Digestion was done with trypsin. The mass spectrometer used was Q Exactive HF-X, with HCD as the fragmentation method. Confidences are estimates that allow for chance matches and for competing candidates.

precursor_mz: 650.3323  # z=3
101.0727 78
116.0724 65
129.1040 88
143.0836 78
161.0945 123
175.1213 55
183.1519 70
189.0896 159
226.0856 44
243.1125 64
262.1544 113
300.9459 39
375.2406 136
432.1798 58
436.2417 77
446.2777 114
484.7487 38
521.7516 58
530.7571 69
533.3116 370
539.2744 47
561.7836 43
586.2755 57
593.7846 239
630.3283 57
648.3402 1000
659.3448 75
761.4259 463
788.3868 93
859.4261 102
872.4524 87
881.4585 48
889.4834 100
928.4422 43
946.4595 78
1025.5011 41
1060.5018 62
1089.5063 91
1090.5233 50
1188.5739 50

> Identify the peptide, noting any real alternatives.
- STNEKVEASNQLDSALSR (0.99)

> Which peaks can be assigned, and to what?
648.3402 y6; 761.4259 y7; 533.3116 y5; 189.0896 b2; 375.2406 y3; 161.0945 a2; 446.2777 y4; 262.1544 y2; 859.4261 b8; 889.4834 y8; 788.3868 b7; 872.4524 y8-NH3; 101.0727 Imm-Q; 946.4595 b9; 436.2417 y8-H2O 2+; 659.3448 b6; 530.7571 b10 2+; 243.1125 internal-NQ; 1060.5018 b10; 432.1798 b4; 521.7516 b10-H2O 2+; 630.3283 y6-H2O; 586.2755 b11-NH3 2+; 175.1213 y1; 1188.5739 b11; 928.4422 b9-H2O

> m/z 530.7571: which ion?
The peak at m/z 530.7571 is assigned to b10 2+, which represents the first 10 residues (STNEKVEASN), charge 2+.

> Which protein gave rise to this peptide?
LemA family protein (lemA, A0A1D2KQS5, Brochothrix thermosphacta), residues 87 to 104.